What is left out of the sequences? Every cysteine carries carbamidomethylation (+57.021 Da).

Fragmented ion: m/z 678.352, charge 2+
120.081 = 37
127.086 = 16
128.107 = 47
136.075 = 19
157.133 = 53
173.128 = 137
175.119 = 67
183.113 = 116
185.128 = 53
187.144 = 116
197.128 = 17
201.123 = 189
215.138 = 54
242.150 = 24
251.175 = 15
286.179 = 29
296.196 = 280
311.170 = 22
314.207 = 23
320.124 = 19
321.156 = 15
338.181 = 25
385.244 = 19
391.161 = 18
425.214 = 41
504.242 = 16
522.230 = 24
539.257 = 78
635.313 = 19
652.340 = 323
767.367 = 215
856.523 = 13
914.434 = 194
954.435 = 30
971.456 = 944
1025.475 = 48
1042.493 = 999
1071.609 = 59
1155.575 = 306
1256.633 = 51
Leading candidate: VTIAGFDLNSYR, confident, 99%
PTMs: none
Formula: C61H94N16O19
Calculated monoisotopic mass: 1354.6881 Da
Explained intensity: 95%
Bond coverage: 11 of 11
Order not fixed by the main ion series: none
What each peak is:
1042.49  y9
971.46  y8
652.34  y5
1155.58  y10
296.20  b3-H2O
767.37  y6
914.43  y7
201.12  b2
173.13  a2
183.11  b2-H2O
187.14  internal TI-CO
539.26  y4
175.12  y1
215.14  internal TI
185.13  internal IA
157.13  internal IA-CO
1256.63  y11
1025.48  y9-NH3
425.21  y3
120.08  imm F
954.44  y8-NH3
338.18  y2
522.23  y4-NH3
242.15  internal IAG
314.21  b3
635.31  y5-NH3
320.12  internal GFD
136.08  imm Y
385.24  b4
391.16  internal AGFD
197.13  internal TI-H2O
321.16  y2-NH3

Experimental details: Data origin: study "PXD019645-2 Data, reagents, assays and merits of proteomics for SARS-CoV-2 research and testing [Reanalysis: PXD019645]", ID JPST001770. Enzyme: trypsin. Analysis was carried out on Orbitrap Fusion Lumos.